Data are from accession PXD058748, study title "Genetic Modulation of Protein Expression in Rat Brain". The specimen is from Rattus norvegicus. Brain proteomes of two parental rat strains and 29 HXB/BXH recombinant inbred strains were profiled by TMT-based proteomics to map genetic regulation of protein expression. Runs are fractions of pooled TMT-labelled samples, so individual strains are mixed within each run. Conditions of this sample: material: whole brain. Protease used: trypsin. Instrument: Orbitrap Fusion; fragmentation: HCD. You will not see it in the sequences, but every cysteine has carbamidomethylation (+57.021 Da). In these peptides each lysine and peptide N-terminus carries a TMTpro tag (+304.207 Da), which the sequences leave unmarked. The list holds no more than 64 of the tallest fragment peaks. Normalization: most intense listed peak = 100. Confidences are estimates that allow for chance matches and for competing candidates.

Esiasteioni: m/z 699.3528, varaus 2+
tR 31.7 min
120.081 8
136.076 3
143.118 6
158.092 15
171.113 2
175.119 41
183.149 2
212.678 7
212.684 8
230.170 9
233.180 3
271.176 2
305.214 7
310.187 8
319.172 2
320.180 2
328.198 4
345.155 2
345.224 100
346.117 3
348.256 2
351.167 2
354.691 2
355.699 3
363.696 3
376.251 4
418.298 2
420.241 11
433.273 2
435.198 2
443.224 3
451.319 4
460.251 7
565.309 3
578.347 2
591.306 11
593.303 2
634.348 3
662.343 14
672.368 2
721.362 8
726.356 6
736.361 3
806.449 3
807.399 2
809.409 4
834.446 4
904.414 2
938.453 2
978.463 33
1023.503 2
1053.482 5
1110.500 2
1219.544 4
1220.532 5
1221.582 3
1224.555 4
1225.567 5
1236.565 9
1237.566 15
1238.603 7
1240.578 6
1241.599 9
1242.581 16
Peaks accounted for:
120.081  immonium F
143.118  GL-CO internal
158.092  y1-NH3
171.113  GL internal
175.119  y1
271.176  y2-NH3
305.214  tag ion
328.198  y3-NH3
345.224  y3
420.241  b1
443.224  y4-NH3
460.251  y4
591.306  b3
634.348  a4
662.343  b4
736.361  y6
807.399  y7
809.409  b5
904.414  y8-NH3
938.453  b6
978.463  y9
1053.482  b7
1110.500  b8
Peptide candidates:
#1 DGNAFEDGLR (confident, 99%)
Mods: only the fixed ones
Precursor error: +0.2 ppm
From protein: Double-stranded RNA-specific adenosine deaminase (Adar, P55266)
Organism: Rattus norvegicus
Measured neutral mass: 1396.691 Da